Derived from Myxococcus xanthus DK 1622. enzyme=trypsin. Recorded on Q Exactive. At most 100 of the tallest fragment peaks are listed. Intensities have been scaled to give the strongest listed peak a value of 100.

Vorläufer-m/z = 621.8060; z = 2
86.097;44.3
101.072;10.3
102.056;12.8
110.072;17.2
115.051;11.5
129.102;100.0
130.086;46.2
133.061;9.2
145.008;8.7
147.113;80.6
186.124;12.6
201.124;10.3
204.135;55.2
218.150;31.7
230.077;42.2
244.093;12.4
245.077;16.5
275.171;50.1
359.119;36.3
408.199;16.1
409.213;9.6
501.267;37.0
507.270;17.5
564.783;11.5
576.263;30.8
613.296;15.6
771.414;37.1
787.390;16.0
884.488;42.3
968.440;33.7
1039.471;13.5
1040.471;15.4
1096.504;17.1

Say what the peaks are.
| m/z | ion |
|---|---|
| 147.113 | y1 +K |
| 204.135 | y2 +G |
| 275.171 | y3 +A |
| 501.267 | y5 +PE |
| 771.414 | y7 +NR |
| 884.488 | y8 +L |
| 507.270 | y9++ +E |
| 564.783 | y10++ +D |
| 115.051 | b2 +GG |
| 230.077 | b3 +D |
| 359.119 | b4 +E |
| 968.440 | b9 |
| 1039.471 | b10 +A |
| 1096.504 | b11 +G |
| 129.102 | y1-H2O |
| 130.086 | y1-NH3 |
| 186.124 | y2-H2O |
| 613.296 | precursor-NH3++ |
| 245.077 | int DE |
| 86.097 | imm(L/I) |
| 102.056 | imm(E) |
| 1040.471 | b10 iso1 |

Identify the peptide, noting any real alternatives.
GGDELNRPEAGK
Assignment confidence: 99%

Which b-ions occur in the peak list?
b2, b3, b4, b9, b10 and b11.